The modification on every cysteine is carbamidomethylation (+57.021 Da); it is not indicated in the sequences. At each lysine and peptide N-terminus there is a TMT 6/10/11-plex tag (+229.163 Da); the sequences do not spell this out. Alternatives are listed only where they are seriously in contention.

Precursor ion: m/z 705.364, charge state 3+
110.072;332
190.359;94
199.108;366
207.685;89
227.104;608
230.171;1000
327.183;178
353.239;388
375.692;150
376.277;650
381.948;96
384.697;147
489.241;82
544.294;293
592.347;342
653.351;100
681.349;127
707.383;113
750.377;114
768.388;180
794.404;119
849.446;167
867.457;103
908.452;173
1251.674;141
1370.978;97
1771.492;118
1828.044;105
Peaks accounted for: 376.277: y1; 592.347: y3; 707.383: y4; 794.404: y5; 908.452: y6; 544.294: b3; 681.349: b4; 768.388: b5; 384.697: b5^2; 867.457: b6; 750.377: b5-18; 375.692: b5-18^2; 849.446: b6-18; 199.108: int(PE-28); 227.104: int(PE); 110.072: imm H; 230.171: tag ion
Peptide matches:
1. QEGHSVPEINSDTDK | 0.99
Cleavages seen: 9 of 14; Source protein: Serine/threonine-protein kinase 17A (STK17A, Q9UEE5); Taxon: Homo sapiens; Peptide ends: one end was not made by the enzyme

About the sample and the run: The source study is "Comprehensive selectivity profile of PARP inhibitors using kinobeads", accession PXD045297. The sample material stems from Homo sapiens. Experimental condition: material: lysate mix of HEK293, K-562, HepG2 cells and placenta; method: kinobeads pull-down, TMT labelled. Protein cleavage by trypsin.